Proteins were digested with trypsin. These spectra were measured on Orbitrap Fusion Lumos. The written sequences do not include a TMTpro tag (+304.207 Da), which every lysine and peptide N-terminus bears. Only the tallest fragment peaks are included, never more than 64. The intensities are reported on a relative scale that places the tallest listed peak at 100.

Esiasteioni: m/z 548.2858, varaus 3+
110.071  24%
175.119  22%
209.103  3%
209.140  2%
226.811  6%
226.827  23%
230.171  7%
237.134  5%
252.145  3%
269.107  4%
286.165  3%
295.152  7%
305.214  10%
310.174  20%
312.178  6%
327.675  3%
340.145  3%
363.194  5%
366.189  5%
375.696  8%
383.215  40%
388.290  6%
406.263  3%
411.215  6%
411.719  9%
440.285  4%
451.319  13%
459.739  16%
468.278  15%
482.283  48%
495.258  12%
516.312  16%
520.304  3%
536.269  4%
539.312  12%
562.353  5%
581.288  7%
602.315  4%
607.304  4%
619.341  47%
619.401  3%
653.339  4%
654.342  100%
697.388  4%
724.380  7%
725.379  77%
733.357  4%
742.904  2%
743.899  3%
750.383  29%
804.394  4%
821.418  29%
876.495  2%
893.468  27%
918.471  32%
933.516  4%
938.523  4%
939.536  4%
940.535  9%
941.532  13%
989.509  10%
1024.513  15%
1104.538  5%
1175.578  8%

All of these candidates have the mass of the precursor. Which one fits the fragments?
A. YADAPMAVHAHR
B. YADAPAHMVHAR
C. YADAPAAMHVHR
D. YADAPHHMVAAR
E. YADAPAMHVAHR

E, which is YADAPAMHVAHR.

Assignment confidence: 0.99
Fragment assignments:
Imm-H 110.071
y1 175.119
internal AH 209.103
internal HV-28 209.140
internal HV 237.134
internal MH 269.107
y2-17 295.152
tag ion 305.214
y5^2 310.174
y2 312.178
internal AMH 340.145
y3-17 366.189
y6^2 375.696
y3 383.215
y7^2 411.215
a1 440.285
y8^2 459.739
b1 468.278
y4 482.283
y9^2 495.258
b2 539.312
b8^2 581.288
y5-17 602.315
internal PAMHVA 607.304
y5 619.341
b3 654.342
a4 697.388
b4 725.379
y6-17 733.357
y6 750.383
y7-17 804.394
y7 821.418
b6 893.468
y8 918.471
y9 989.509
b7 1024.513
y10 1104.538
y11 1175.578